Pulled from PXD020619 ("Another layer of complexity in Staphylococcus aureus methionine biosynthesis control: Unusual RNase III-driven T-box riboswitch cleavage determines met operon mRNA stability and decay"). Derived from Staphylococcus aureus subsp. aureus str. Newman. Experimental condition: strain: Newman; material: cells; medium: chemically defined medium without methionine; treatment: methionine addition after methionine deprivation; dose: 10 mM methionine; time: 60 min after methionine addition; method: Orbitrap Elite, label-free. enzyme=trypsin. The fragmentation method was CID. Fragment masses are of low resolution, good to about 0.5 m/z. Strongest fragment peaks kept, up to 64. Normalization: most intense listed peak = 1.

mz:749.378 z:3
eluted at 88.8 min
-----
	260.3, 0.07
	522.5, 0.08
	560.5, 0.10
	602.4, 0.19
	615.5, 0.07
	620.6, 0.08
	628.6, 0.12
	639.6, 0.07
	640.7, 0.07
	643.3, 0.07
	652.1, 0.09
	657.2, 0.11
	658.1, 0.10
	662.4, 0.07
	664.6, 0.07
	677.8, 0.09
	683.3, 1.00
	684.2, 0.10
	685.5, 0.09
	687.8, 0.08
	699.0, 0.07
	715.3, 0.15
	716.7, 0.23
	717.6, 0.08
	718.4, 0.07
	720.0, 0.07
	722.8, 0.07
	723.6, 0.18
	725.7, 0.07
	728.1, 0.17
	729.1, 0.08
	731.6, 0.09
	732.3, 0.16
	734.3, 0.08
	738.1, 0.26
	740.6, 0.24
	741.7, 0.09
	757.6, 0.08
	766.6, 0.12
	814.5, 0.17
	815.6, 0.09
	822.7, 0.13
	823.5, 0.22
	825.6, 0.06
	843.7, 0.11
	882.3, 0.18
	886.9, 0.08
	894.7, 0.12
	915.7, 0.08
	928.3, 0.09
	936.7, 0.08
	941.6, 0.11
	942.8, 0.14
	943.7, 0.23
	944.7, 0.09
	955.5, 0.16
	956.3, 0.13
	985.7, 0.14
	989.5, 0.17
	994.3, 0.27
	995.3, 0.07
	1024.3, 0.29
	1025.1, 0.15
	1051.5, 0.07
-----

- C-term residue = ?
  Lysine, symbol K.

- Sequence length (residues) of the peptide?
  It contains 19 residues.

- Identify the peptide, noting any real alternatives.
  AQHFNSKDDM(ox)IEVLINDLK
Confidence: 99%

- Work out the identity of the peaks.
  260.3 = y2, 715.3 = y6, 814.5 = y7, 943.7 = y8, 882.3 = y15^2, 955.5 = y16^2, 1024.3 = y17^2, 683.3 = y17^3, 685.5 = b6, 522.5 = b9^2, 766.6 = b13^2, 936.7 = b16^2, 994.3 = b17^2, 643.3 = b11-H2O^2, 602.4 = y5 or y10^2, 928.3 = b8 or b16-NH3^2, 815.6 = y7+i, 944.7 = y8+i

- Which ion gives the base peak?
  The signal at m/z 683.3 corresponds to y17^3, namely the last 17 residues (HFNSKDDMIEVLINDLK), charge 3+.

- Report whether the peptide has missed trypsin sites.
  1, C-terminal to K7.